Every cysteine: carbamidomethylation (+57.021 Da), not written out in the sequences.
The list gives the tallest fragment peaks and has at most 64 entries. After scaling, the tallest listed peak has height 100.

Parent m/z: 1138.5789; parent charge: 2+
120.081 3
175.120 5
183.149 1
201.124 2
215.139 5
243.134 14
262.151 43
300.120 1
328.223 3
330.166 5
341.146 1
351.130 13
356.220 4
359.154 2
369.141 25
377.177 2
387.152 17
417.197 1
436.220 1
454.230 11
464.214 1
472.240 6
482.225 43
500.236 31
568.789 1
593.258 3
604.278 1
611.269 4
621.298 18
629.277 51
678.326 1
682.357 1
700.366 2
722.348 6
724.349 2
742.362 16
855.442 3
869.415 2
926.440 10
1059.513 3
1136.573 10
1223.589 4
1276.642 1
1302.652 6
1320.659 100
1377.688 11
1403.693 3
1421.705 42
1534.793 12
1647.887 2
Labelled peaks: 175.120 = y1 +R | 262.151 = y2 +S | 377.177 = y3 +D | 621.298 = y5 +PF | 722.348 = y6 +T | 869.415 = y7 +F | 926.440 = y8 +G | 1136.573 = y10 +PL | 568.789 = y10++ | 1320.659 = y12 +PS | 1421.705 = y13 +T | 1534.793 = y14 +L | 1647.887 = y15 +L | 300.120 = b3 +[-17.0265]-QTS | 387.152 = b4 +S | 500.236 = b5 +L | 629.277 = b6 +E | 742.362 = b7 +L | 855.442 = b8 +L | 604.278 = y5-NH3 | 1302.652 = y12-H2O | 1403.693 = y13-H2O | 369.141 = b4-H2O | 482.225 = b5-H2O | 611.269 = b6-H2O | 724.349 = b7-H2O | 359.154 = a4 | 472.240 = a5 | 201.124 = SL internal | 215.139 = LT internal | 243.134 = LE internal | 328.223 = LLT internal | 330.166 = SLE internal | 356.220 = LEL internal | 417.197 = SSLE internal | 120.081 = Imm-F
ID: [-17.0265]-QTSSLELLTPSPLGFTPFDSR
Certainty: 99%
Alternative assignments: n/a
Mods: cyclisation to pyroglutamate on the N-terminus | Explained intensity: 90% | Observed mass: 2275.143 Da

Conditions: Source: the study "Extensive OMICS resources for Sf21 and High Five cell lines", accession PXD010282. Organisms in this study: Spodoptera frugiperda and Trichoplusia ni. Digestion: trypsin. Fragment peaks have been charge-reduced to 1+ wherever their charge could be determined.